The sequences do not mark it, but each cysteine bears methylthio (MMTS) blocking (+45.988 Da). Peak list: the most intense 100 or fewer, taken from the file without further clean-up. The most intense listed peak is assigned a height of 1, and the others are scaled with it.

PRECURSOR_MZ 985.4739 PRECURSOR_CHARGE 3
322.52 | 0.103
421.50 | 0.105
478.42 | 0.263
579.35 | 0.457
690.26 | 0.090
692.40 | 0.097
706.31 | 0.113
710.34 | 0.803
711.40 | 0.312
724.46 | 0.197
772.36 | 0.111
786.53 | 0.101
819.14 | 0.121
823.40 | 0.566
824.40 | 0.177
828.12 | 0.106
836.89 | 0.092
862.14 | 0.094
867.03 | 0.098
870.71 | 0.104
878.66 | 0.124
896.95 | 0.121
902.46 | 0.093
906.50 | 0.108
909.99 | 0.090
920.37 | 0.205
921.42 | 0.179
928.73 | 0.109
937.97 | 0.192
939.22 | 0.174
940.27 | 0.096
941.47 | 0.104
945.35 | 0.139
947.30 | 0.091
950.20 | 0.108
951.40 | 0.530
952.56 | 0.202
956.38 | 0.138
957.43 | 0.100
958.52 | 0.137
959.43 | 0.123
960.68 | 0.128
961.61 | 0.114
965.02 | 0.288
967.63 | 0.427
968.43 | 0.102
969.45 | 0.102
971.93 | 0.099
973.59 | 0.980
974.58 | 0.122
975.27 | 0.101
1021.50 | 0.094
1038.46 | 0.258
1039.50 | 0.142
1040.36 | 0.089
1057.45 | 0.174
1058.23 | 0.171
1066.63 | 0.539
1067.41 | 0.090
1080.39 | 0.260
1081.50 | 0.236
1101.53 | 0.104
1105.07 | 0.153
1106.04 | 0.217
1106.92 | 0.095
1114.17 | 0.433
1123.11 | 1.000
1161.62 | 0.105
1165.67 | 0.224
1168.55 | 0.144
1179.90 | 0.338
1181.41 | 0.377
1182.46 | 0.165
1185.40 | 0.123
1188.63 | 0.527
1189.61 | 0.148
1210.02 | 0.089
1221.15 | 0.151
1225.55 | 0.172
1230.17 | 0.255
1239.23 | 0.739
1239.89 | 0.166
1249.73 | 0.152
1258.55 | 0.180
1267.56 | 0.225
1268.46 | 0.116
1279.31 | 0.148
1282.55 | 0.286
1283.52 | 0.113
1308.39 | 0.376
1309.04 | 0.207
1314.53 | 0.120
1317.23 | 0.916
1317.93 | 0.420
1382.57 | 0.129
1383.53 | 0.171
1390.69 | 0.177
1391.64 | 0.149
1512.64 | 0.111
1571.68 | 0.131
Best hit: EGHSSLISQVFEQETTTEQIMTGVFR
Posterior probability: 99%
Lower-ranked matches: nothing close
Mods: none; Formula: C127H200N34O45S; Monoisotopic mass: 2953.4128 Da; Intensity explained: 51%; Bond coverage: 17 of 25; Observed mass: 2953.400 Da; Order not fixed by the main ion series: E1-I7, S8-V10
Ions assigned: 1123.11 [b20++], 1317.23 [b24++], 710.34 [y6], 1239.23 [b22++], 823.40 [y7], 1066.63 [b19++], 951.40 [y8], 1188.63 [b21++], 579.35 [y5], 1114.17 [b20-H2O++], 1181.41 [y10], 711.40 [y6 13C], 1282.55 [y11], 478.42 [y4], 1080.39 [y9], 1038.46 [b10], 1267.56 [b23++], 952.56 [y8 13C], 724.46 [b7], 937.97 [b17++], 824.40 [y7 13C], 1390.69 [b25++], 1383.53 [y12], 1182.46 [y10 13C], 1168.55 [b11-NH3], 1039.50 [b10 13C], 1571.68 [b14], 1185.40 [b11], 1314.53 [b12], 706.31 [b7-H2O], 1283.52 [y11 13C], 1512.64 [y13], 786.53 [b14++], 692.40 [y12++ or y6-H2O], 836.89 [b15++]

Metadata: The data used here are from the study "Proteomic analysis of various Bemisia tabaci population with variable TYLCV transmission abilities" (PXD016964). The sample was sourced from Bemisia tabaci. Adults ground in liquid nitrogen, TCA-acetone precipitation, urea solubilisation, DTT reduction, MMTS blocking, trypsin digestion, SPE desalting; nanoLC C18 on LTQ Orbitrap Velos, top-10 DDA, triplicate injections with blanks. Conditions of this sample: material: whole adult insects; medium: cotton seedlings. The peptides result from digestion with trypsin. What were the spectra measured on? LTQ Orbitrap Velos. The fragment scans are low resolution (about ±0.5 m/z).